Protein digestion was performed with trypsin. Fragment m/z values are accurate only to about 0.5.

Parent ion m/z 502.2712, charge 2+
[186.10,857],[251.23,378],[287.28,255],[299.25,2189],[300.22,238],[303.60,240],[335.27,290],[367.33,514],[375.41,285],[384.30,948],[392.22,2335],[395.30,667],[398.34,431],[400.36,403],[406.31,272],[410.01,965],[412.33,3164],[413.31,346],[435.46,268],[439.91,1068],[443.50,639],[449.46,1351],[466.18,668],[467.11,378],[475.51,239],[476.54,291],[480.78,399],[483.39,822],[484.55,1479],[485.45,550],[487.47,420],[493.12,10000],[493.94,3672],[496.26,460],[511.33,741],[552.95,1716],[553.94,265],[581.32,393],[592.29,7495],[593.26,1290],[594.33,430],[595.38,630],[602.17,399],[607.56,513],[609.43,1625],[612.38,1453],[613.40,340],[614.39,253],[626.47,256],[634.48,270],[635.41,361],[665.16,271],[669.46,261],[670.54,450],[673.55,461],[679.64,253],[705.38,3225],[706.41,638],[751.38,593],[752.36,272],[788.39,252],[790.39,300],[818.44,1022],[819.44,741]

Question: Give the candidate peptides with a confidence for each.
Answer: ANLIVTGC[Carbamidomethyl]R, 0.99

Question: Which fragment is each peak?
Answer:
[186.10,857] b2,[251.23,378] ?,[287.28,255] ?,[299.25,2189] b3,[300.22,238] ?,[303.60,240] ?,[335.27,290] y2,[367.33,514] ?,[375.41,285] ?,[384.30,948] a4,[392.22,2335] y3,[395.30,667] b4-NH3,[398.34,431] ?,[400.36,403] ?,[406.31,272] ?,[410.01,965] y7^2,[412.33,3164] b4,[413.31,346] b4 13C,[435.46,268] ?,[439.91,1068] ?,[443.50,639] ?,[449.46,1351] ?,[466.18,668] ?,[467.11,378] ?,[475.51,239] ?,[476.54,291] ?,[480.78,399] ?,[483.39,822] a5,[484.55,1479] ?,[485.45,550] ?,[487.47,420] ?,[493.12,10000] ?,[493.94,3672] ?,[496.26,460] ?,[511.33,741] b5,[552.95,1716] ?,[553.94,265] ?,[581.32,393] ?,[592.29,7495] y5,[593.26,1290] y5 13C,[594.33,430] ?,[595.38,630] b6-NH3,[602.17,399] ?,[607.56,513] ?,[609.43,1625] ?,[612.38,1453] b6,[613.40,340] b6 13C,[614.39,253] ?,[626.47,256] ?,[634.48,270] ?,[635.41,361] ?,[665.16,271] ?,[669.46,261] b7,[670.54,450] ?,[673.55,461] ?,[679.64,253] ?,[705.38,3225] y6,[706.41,638] y6 13C,[751.38,593] ?,[752.36,272] ?,[788.39,252] ?,[790.39,300] ?,[818.44,1022] y7,[819.44,741] ?

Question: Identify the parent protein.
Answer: UspA domain-containing protein (A0A8W8MXG7), residues 114 to 122; the same sequence is also encoded elsewhere (other genes: 2).

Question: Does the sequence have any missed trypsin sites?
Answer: No missed cleavages.

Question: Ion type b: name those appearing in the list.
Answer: b2, b3, b4, b5, b6 and b7.

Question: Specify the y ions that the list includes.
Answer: y2, y3, y5, y6 and y7.